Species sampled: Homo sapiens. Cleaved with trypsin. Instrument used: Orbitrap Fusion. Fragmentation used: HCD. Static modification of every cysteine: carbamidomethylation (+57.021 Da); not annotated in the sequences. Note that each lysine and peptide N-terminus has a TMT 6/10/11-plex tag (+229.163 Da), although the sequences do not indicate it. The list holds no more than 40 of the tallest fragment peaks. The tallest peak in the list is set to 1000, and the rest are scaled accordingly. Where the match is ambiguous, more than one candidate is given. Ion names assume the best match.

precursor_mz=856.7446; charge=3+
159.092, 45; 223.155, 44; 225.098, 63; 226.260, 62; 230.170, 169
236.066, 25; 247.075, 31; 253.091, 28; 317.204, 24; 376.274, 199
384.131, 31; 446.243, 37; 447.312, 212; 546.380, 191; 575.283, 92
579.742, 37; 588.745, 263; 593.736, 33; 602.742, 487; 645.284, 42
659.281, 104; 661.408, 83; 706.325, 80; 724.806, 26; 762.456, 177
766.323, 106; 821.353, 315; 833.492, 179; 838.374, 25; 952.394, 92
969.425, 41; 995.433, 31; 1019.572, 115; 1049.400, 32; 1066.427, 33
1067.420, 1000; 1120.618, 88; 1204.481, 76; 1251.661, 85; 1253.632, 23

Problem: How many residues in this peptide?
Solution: A total of 18 residues.

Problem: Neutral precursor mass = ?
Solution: Mass (neutral) 2567.212 Da, computed as (m/z − 1.00728) × 3.

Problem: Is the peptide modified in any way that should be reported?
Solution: No modification to report.

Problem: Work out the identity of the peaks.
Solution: 376.274 = y1 | 447.312 = y2 | 546.380 = y3 | 661.408 = y4 | 762.456 = y5 | 833.492 = y6 | 1019.572 = y7 | 1120.618 = y8 | 1251.661 = y9 | 317.204 = b1 | 446.243 = b2 | 575.283 = b3 | 706.325 = b4 | 821.353 = b5 | 952.394 = b6 | 1067.420 = b7 | 1204.481 = b8 | 602.742 = b8^2 | 659.281 = b9^2 | 724.806 = b10^2 | 1049.400 = b7-H2O | 593.736 = b8-H2O^2 | 766.323 = b11-H2O^2 | 225.098 = DH-CO internal | 247.075 = MD internal | 253.091 = DH internal | 384.131 = MDH internal | 159.092 = W immonium | 230.170 = intact tag

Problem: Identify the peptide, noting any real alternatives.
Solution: SEEMDMDHIMTWATDVAK, 0.99

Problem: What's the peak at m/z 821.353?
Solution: The peak at m/z 821.353 is assigned to b5, which represents the first 5 residues (SEEMD), charge 1+.